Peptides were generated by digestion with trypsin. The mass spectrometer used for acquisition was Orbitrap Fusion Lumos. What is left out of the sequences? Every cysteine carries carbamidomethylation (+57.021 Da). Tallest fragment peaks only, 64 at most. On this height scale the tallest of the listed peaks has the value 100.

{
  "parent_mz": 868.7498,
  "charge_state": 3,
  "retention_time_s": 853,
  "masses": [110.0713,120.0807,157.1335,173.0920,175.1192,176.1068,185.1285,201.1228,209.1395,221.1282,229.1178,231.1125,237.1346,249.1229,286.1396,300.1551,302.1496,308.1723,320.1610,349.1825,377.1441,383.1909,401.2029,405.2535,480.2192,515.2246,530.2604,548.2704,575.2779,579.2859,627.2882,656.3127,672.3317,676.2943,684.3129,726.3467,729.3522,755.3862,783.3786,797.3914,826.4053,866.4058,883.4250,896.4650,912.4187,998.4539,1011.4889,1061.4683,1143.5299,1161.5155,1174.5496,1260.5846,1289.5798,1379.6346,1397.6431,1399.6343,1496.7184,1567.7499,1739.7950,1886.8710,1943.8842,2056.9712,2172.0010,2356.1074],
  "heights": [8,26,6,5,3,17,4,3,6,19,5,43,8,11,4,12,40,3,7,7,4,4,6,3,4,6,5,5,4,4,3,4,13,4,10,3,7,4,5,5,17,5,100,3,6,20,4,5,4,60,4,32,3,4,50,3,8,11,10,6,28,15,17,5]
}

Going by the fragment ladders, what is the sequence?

The precursor at m/z 868.7498 with charge 3+ has a neutral mass of 2603.228 Da.

y-ion series, C-terminus onward, starting at 19.018 (water plus a proton):
y1 175.1192: +156.1014 = R
y3 349.1825: +174.0633 = maybe S + S
y5 575.2779: +226.0954 = a gap that may be E + P (this step gives no order)
y6 672.3317: +97.0538 = P
y7 729.3522: +57.0205 = G
y8 826.4053: +97.0531 = P
y9 883.4250: +57.0197 = G
y10 998.4539: +115.0289 = D
y11 1161.5155: +163.0616 = Y
y12 1260.5846: +99.0691 = V
y13 1397.6431: +137.0585 = H
y14 1496.7184: +99.0753 = V
y15 1567.7499: +71.0315 = A
y17 1739.7950: +172.0451 = a gap that may be D + G (this step gives no order)
y18 1886.8710: +147.0760 = F
y19 1943.8842: +57.0132 = G
y20 2056.9712: +113.0870 = L/I
y21 2172.0010: +115.0298 = D
y23 2356.1074: +184.1064 = a gap that may be A + L/I (this step gives no order)
How far from the last y ion to MH+? 248.13 = a gap that may be F + T (this step gives no order)

From the N-terminus, the b series, with one proton (1.007) as its origin:
b2 249.1229: +248.1156 = a gap that may be F + T (this step gives no order)
b3 320.1610: +71.0381 = A
b5 548.2704: +228.1094 = a gap that may be D + L/I, or E + V, or M + P (this step gives no order)

Joining the ladders at b 320.1610 and y 2172.0010: 113.08 = L/I

So far the sequence reads <gap 248.1156>ALDLGF<gap 172.0451>AVHVYDGPGP<gap 226.0954><gap 174.0633>R, with masses in place of the unread parts. L is written for L/I.

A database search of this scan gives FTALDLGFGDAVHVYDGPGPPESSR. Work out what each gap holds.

FT weighs 248.116, for the gap of 248.1156.
GD weighs 172.048, for the gap of 172.0451.
PE weighs 226.095, for the gap of 226.0954.
SS weighs 174.064, for the gap of 174.0633.
The peptide's calculated mass is 2603.229 Da.

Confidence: almost certain, 99%
Assigned peaks:
  883.4250 y9
  1161.5155 y11
  1397.6431 y13
  231.1125 b2-H2O
  302.1496 b3-H2O
  1260.5846 y12
  1943.8842 y19
  120.0807 immonium F
  998.4539 y10
  221.1282 a2
  2172.0010 y21
  826.4053 y8
  2056.9712 y20
  672.3317 y6
  300.1551 ALD internal
  1567.7499 y15
  249.1229 b2
  1739.7950 y17
  237.1346 VH internal
  110.0713 immonium H
  1496.7184 y14
  349.1825 y3
  729.3522 y7
  320.1610 b3
  401.2029 TALD internal
  209.1395 VH-CO internal
  1886.8710 y18
  157.1335 AL-CO internal
  515.2246 HVYD internal
  173.0920 TA internal
  548.2704 b5
  2356.1074 y23
  866.4058 y9-NH3
  229.1178 LD internal
  530.2604 b5-H2O
  575.2779 y5
  185.1285 AL internal
  1379.6346 y13-H2O
  377.1441 GFGD internal
  286.1396 DLG internal
  201.1228 LD-CO internal
  175.1192 y1
  308.1723 AVH internal